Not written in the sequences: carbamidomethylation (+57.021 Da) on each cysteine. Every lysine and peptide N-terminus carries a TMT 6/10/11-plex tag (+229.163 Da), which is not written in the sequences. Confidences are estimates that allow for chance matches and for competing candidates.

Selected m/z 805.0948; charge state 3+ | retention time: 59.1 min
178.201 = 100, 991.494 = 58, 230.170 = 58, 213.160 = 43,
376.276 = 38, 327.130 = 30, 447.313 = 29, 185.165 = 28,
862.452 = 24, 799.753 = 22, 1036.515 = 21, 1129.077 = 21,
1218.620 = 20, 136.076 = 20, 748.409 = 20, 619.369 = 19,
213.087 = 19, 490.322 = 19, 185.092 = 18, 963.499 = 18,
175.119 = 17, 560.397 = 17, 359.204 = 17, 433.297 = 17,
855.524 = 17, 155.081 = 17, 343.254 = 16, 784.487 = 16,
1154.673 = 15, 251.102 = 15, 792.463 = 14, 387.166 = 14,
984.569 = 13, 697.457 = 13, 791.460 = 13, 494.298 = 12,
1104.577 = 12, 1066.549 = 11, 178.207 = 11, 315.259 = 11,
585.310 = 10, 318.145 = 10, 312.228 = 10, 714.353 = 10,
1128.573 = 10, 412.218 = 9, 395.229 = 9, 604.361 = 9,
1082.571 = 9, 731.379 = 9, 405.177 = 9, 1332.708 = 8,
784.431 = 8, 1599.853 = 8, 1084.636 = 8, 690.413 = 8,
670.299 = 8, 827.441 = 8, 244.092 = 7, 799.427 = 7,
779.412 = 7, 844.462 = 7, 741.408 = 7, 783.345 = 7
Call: LFEENEINLTHIESRPSR
Confidence: confident
PTMs: only the fixed ones; Formula: C102[13C]4H170N29[15N]O34; Precursor error: +1.1 ppm; Matched intensity: 32%; Bonds covered: 13 of 17; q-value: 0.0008; Organism: Mus musculus; Observed mass: 2412.263 Da; Order not fixed by the main ion series: T10-H11, E13-R15, P16-S17
Annotated peaks:
175.119,y1
230.170,intact tag
315.259,a1
343.254,b1
359.204,y3
490.322,b2
585.310,y5-NH3
619.369,b3
714.353,y6-NH3
731.379,y6
748.409,b4
827.441,y7-NH3
844.462,y7
862.452,b5
963.499,a6
991.494,b6
1082.571,y9
1104.577,b7
1218.620,b8

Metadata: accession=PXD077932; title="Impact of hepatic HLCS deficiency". The origin of the sample is Mus musculus. Cleaved with trypsin. Instrument: Orbitrap Fusion Lumos (fragmentation by HCD).